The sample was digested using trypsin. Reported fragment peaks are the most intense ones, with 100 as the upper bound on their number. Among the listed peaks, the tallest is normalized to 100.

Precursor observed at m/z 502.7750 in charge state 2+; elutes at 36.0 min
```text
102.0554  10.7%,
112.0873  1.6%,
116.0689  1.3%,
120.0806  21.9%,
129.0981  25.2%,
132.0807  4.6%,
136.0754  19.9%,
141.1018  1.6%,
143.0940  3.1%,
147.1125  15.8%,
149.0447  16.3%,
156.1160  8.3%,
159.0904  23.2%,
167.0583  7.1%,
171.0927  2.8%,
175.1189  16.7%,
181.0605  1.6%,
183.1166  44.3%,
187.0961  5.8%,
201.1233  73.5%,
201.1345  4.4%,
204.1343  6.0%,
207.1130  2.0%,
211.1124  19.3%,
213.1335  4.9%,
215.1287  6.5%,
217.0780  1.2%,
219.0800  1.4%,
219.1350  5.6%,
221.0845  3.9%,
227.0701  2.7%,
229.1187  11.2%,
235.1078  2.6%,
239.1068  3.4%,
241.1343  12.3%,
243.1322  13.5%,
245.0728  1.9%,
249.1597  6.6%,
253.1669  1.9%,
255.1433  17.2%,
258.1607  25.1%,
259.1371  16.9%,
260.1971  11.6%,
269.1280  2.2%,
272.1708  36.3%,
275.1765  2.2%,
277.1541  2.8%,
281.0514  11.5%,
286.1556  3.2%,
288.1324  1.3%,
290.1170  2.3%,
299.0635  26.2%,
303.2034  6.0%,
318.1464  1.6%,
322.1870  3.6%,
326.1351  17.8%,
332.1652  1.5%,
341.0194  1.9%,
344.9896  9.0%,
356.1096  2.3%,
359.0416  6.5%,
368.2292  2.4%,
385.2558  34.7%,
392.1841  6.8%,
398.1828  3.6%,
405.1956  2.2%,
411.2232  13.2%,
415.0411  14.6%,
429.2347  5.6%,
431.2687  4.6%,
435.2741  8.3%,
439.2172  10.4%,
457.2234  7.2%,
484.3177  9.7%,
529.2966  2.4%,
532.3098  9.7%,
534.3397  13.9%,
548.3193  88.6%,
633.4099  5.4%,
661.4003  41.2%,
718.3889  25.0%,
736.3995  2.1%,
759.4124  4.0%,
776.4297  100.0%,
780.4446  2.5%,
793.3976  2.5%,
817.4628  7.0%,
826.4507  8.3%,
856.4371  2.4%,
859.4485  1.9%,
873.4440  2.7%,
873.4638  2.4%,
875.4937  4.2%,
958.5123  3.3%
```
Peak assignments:
175.12,y1
272.17,y2
385.26,y3
548.32,y4
661.40,y5
776.43,y6
875.49,y7
229.12,b2
457.22,b4
255.14,y2-17
368.23,y3-17
759.41,y6-17
326.14,b3-18
439.22,b4-18
102.06,a1
201.12,a2
429.23,a4
249.16,internal LY-28
277.15,internal LY
392.18,internal DLY
112.09,Imm-R-17
136.08,Imm-Y
Ranking:
- EVDLYLPR (99%)
Modifications: none
Precursor mass error: +1.6 ppm
Cleavages seen: 7 of 7
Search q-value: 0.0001
Precursor neutral mass: 1003.535 Da
Residues whose order the peaks leave open: none